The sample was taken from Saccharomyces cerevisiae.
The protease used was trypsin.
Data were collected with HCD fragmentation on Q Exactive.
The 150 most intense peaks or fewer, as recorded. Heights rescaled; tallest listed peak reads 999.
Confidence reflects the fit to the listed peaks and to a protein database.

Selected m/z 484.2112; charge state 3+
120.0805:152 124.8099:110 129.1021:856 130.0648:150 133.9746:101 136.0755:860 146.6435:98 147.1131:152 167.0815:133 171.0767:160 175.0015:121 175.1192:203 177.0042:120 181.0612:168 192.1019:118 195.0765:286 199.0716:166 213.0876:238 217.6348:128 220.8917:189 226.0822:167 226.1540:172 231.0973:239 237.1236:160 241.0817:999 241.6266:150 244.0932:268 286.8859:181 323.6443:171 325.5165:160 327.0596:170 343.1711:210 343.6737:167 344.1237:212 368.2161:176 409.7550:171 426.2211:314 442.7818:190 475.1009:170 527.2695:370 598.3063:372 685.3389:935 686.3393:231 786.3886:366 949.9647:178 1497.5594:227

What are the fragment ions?
241.08: b2-H2O, 685.34: y6, 136.08: imm. Y, 598.31: y5, 527.27: y4, 786.39: y7, 426.22: y3, 244.09: int. EN, 231.10: a2, 686.34: y6 13C, 343.17: y6++, 175.12: y1, 226.08: int. EN-H2O, 343.67: y6++ 13C

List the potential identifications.
EEENYTSATHNR
Confidence in the match: 0.99

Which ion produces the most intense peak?
The annotation at m/z 241.0817 is b2-H2O, which stands for the first 2 residues (EE), charge 1+ after loss of water.

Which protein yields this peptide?
Protein ROD1 (ROD1, Q02805), residues 790 to 801.